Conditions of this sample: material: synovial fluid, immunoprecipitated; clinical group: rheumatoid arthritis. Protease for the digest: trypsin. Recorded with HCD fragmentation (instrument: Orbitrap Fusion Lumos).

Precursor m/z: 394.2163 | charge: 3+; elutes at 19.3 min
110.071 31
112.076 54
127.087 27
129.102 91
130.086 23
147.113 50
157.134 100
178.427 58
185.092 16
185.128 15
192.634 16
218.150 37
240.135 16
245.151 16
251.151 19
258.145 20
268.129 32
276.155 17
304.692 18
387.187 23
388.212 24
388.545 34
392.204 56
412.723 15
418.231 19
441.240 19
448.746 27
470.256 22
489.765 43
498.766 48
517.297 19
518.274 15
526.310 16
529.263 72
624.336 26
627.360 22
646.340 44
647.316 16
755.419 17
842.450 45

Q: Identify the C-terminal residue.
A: K (lysine).

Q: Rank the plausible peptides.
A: QLPSSHALEAK [0.90]

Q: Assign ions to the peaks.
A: 110.071 imm H | 130.086 y1-17 | 147.113 y1 | 218.150 y2 | 388.212 precursor-18^3+ | 388.545 precursor-17^3+ | 412.723 y8-18^2+ | 470.256 y9^2+ | 518.274 y10-17^2+ | 755.419 y7 | 842.450 y8

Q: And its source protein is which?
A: Solute carrier family 35 member F5 (SLC35F5, Q8WV83), residues 204 to 214.

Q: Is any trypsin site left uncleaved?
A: Zero.